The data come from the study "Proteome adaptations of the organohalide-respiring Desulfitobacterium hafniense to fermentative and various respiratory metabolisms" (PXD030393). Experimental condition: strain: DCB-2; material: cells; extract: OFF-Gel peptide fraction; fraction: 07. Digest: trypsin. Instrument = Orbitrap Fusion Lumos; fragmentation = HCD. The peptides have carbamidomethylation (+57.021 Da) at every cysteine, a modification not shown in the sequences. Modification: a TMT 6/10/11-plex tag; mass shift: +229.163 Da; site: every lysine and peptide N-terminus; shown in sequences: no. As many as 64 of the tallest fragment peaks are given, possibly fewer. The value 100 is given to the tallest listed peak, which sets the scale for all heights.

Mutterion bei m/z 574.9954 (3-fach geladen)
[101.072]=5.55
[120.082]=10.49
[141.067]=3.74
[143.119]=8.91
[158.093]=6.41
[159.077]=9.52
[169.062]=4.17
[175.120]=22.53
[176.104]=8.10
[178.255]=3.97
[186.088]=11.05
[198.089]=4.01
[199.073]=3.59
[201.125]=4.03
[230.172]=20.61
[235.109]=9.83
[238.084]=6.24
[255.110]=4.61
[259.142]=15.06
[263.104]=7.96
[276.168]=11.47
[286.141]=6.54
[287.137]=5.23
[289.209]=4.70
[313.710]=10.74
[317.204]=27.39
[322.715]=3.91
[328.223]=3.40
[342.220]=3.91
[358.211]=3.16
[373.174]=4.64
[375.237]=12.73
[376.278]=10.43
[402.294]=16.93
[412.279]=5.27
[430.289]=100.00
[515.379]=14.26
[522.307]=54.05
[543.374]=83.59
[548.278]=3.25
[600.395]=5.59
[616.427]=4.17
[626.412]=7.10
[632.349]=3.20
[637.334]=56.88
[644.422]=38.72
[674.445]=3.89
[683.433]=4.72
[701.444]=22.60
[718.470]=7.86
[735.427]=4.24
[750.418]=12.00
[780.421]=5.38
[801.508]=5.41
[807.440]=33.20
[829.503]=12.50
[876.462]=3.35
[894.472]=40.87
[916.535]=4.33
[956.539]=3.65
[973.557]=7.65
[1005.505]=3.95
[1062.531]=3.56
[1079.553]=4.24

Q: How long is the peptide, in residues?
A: 14 amino acid residues.

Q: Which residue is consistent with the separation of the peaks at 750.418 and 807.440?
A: Observed difference: 57.022. Matching residue: glycine (G). Residue mass: 57.021.

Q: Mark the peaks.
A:
430.289  b2
543.374  b3
637.334  y5
522.307  y4
894.472  y8
644.422  b4
807.440  y7
317.204  b1
701.444  b5
175.120  y1
230.172  intact tag
402.294  a2
259.142  y2-NH3
515.379  a3
375.237  y3
829.503  b6
750.418  y6
276.168  y2
186.088  int. GQ
120.082  Imm-F
235.109  int. DF-CO
159.077  int. TG
263.104  int. DF
973.557  b8
626.412  b4-H2O
286.141  int. GID
158.093  y1-NH3
101.072  Imm-Q
801.508  a6
412.279  b2-H2O
287.137  int. TGQ
683.433  b5-H2O
289.209  a1
373.174  int. SGID
916.535  b7
1079.553  y10
616.427  a4
201.125  int. VT
1005.505  y9-NH3
141.067  int. TG-H2O
956.539  b8-NH3
1062.531  y10-NH3
328.223  int. LIT
876.462  y8-H2O
358.211  y3-NH3

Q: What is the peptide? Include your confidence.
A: {"SLITGQSGIDFVTR": "near certain, 99%"}

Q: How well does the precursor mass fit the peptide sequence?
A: Referenced to the computed m/z of 574.9911, the error is +7.5 ppm.

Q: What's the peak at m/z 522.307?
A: Peak m/z 522.307 -> y4: the last 4 residues (FVTR), charge 1+.